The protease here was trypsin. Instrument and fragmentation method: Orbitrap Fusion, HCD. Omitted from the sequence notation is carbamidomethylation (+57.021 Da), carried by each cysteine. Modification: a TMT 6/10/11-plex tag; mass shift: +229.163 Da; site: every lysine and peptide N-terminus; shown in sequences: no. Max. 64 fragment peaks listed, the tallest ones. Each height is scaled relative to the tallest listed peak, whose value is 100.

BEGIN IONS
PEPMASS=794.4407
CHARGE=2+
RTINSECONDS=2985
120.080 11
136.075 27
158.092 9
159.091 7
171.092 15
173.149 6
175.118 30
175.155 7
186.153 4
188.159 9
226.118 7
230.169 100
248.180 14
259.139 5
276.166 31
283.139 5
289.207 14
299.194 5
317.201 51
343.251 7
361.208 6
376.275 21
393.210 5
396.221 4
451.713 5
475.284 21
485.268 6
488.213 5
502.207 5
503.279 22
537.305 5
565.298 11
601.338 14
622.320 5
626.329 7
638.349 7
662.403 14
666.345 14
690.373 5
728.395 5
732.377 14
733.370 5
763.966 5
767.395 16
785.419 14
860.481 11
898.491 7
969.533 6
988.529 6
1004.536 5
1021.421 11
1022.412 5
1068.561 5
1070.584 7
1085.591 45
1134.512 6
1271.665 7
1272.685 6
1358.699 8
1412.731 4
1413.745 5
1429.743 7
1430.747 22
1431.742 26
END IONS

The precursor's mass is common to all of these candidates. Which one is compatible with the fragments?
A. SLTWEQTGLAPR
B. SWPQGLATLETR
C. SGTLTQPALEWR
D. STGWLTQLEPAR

B; SWPQGLATLETR.

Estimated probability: 0.99
Matched peaks: y1-NH3 (158.092), imm W (159.091), y1 (175.118), internal-PQ (226.118), intact tag (230.169), y2-NH3 (259.139), y2 (276.166), internal-PQG (283.139), a1 (289.207), b1 (317.201), internal-PQGL (396.221), a2 (475.284), b2-H2O (485.268), b2 (503.279), y5-H2O (601.338), y6 (690.373), b4 (728.395), b5-H2O (767.395), b5 (785.419), y8 (860.481), b6 (898.491), b7 (969.533), y9 (988.529), y10-NH3 (1068.561), b8 (1070.584), y10 (1085.591), y11 (1271.665), b11 (1413.745)